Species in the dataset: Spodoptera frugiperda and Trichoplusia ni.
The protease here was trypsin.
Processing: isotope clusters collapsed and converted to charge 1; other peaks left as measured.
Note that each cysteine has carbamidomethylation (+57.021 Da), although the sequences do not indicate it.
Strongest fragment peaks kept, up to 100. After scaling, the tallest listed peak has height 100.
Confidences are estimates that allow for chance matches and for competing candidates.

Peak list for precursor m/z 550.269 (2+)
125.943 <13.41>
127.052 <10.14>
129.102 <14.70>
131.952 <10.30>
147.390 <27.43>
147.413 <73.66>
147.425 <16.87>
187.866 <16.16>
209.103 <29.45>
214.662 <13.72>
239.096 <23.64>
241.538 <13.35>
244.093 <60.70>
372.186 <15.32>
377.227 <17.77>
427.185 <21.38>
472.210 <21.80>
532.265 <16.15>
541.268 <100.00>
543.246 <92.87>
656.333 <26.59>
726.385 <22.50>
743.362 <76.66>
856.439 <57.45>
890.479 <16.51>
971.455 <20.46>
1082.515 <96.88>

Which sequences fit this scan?
1. QDLSLAHCR (confidence 99%)

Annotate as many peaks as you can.
472.210  y3+
543.246  y4+
656.333  y5+
743.362  y6+
372.186  y6++
856.439  y7+
244.093  b2+
427.185  b4-NH3+
541.268  precursor-H2O++
209.103  internal AH

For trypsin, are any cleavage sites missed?
No.